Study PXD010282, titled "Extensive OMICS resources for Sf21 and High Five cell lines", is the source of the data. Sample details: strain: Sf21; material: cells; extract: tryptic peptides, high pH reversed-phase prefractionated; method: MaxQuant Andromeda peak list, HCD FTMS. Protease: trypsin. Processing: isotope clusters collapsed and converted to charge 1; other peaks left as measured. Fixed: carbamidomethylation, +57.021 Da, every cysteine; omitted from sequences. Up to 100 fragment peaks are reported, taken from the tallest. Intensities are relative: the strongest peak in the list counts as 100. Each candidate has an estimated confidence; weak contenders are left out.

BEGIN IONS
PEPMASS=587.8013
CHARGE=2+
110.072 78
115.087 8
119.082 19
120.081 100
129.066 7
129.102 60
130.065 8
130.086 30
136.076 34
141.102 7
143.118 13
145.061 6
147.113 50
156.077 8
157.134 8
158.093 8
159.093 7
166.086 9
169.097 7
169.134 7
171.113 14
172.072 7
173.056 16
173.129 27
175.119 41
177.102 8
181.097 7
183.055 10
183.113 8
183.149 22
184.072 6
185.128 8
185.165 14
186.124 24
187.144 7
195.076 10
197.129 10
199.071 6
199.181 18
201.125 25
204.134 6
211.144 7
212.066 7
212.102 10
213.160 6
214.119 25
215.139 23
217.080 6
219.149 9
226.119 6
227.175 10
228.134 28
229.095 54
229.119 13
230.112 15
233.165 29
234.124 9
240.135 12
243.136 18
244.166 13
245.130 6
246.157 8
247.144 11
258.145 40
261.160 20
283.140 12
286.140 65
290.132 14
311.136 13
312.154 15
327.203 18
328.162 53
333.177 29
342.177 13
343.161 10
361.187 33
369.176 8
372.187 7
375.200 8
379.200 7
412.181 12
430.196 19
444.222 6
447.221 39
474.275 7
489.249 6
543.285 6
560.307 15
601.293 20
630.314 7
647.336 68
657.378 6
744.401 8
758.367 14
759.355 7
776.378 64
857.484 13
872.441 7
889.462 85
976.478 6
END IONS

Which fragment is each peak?
129.102 y1-H2O+
130.086 y1-NH3+
145.061 a2+
147.113 y1+
173.056 b2+
258.145 a3+
286.140 b3+
333.177 y3+
372.187 int. SLNG
430.196 y4-NH3+
447.221 y4+
560.307 y5+
630.314 y6-NH3+
647.336 y6+
758.367 y7-H2O+
759.355 y7-NH3+
776.378 y7+
872.441 y8-NH3+
889.462 y8+

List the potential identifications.
DGILESLNGEK, 99%

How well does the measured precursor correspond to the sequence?
Calc. m/z 587.8011, error +0.3 ppm.

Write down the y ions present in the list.
y1, y3, y4, y5, y6, y7 and y8.

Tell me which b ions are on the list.
b2 and b3.